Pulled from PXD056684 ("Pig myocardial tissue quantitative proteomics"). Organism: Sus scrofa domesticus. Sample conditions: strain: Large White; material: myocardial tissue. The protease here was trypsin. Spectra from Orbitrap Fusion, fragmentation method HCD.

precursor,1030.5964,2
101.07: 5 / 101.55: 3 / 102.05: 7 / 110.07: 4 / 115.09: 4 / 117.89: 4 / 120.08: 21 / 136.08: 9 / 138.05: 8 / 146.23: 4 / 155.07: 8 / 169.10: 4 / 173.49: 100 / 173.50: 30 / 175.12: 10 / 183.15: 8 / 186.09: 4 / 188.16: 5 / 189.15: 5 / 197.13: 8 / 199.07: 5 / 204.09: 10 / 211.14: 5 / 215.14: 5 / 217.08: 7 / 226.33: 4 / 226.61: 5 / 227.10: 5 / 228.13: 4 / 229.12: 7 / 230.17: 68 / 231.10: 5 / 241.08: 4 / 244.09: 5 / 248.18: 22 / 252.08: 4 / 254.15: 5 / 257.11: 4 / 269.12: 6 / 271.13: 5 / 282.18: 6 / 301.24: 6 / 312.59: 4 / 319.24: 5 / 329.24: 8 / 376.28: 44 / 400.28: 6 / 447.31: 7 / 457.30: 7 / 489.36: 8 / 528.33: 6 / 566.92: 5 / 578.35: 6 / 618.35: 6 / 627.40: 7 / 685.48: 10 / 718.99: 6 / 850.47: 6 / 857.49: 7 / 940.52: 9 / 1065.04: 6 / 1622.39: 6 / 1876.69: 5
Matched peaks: y1+ +K[TMT6plex] = 376.28; y3+ +AM = 578.35; b1+ +[TMT6plex]-V = 329.24; b2+ +A = 400.28; b3+ +G = 457.30; b4+ +A = 528.33; b5+ +V = 627.40; b7+ +TE = 857.49; a1+ = 301.24; immonium Q = 101.07; immonium E = 102.05; whole tag = 230.17
Sequences that fit: {"[TMT6plex]-VAGAVTELIQAAEAMK[TMT6plex]": "very high, 98%"}
Modified residues: a TMT 6/10/11-plex tag on the N-terminus and a TMT 6/10/11-plex tag on K16 | Monoisotopic mass: 2059.1753 Da | Explained intensity: 28% | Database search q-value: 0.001 | Precursor neutral mass: 2059.178 Da